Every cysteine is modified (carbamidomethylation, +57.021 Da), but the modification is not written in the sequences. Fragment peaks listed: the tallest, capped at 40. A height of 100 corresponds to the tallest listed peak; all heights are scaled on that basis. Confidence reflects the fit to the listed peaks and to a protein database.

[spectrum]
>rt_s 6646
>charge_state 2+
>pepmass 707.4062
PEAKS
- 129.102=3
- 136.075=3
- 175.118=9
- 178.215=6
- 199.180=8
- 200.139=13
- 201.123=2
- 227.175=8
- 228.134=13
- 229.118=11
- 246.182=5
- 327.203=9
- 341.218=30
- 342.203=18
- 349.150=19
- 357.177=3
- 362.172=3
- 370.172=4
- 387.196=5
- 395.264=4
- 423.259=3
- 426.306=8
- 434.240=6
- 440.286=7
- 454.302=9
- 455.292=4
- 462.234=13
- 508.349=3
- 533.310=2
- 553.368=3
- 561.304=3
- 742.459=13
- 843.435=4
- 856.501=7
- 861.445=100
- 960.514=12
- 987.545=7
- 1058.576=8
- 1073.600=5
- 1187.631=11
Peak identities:
ion	m/z
y1 +R	175.118
y3 +PD	387.196
y7	861.445
y8 +V	960.514
y9 +L	1073.600
y10 +N	1187.631
b2 +LL	227.175
b3 +N	341.218
b4 +L	454.302
b5 +V	553.368
y3-NH3	370.172
y7-H2O	843.435
a2	199.180
a4	426.306
int. LN-CO	200.139
int. LN	228.134
int. NLV	327.203
int. PTY	362.172
int. LNLV	440.286
imm. Y	136.075
Peptide call: LLNLVPTYIPDR (confidence 99%)
Modified residues: none
Theoretical neutral mass: 1412.8028 Da
Backbone bonds with an ion: 6 of 11
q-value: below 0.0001
Species: Homo sapiens
Neutral mass: 1412.798 Da
Stretches of unproven order: P6-I9, P10-D11

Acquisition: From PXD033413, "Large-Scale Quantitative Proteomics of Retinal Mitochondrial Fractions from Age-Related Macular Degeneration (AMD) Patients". Species sampled: Homo sapiens. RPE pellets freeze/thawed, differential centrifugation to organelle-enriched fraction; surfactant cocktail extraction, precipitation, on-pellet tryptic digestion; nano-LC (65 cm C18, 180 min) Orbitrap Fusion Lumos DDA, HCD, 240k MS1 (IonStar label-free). Recorded for this sample: material: retinal pigment epithelium, organelle-enriched fraction; clinical group: early AMD (Minnesota Grading System stage 2). Digestion protease: trypsin. Run on Orbitrap Fusion Lumos.